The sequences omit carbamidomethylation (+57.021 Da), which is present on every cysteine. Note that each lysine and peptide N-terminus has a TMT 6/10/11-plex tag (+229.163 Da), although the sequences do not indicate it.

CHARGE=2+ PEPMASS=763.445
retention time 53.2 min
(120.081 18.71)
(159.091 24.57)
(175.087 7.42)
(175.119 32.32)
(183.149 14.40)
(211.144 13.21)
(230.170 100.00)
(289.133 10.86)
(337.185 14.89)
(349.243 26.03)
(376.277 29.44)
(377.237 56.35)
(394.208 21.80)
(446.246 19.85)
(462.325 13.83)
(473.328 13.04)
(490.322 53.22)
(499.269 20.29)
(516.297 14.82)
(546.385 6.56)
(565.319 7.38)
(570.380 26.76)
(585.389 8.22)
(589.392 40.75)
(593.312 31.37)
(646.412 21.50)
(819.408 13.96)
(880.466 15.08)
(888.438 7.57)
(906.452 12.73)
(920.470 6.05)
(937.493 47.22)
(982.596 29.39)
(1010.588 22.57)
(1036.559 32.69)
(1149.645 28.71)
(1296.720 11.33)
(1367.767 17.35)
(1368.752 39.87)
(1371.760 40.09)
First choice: FLVGPD[-18.0106]GIPIMR (confidence 85%)
PTMs: dehydration on D6
Calculated monoisotopic mass: 1524.8689 Da
Matched intensity: 64%
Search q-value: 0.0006
Protein: Glutathione peroxidase 3 (GPX3, P22352)
Position in protein: 186-197
Organism: Homo sapiens
Observed mass: 1524.875 Da
Labelled peaks: immonium F = 120.081; y1 = 175.119; internal IP-CO = 183.149; internal IP = 211.144; whole tag = 230.170; y2-NH3 = 289.133; a1 = 349.243; b1 = 377.237; a2 = 462.325; b2 = 490.322; y4-NH3 = 499.269; y4 = 516.297; b3 = 589.392; b4 = 646.412; y8 = 880.466; y9-NH3 = 920.470; y9 = 937.493; a8 = 982.596; b8 = 1010.588; y10 = 1036.559; y11 = 1149.645

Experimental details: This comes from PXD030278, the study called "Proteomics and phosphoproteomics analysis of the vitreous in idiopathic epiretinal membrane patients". The sample is from Homo sapiens. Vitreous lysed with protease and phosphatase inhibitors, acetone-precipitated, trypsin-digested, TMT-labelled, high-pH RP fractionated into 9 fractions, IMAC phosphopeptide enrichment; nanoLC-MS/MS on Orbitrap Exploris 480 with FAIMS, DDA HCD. The sample: material: vitreous humor. Protein digestion was performed with trypsin. Measured on Orbitrap Exploris 480 (HCD).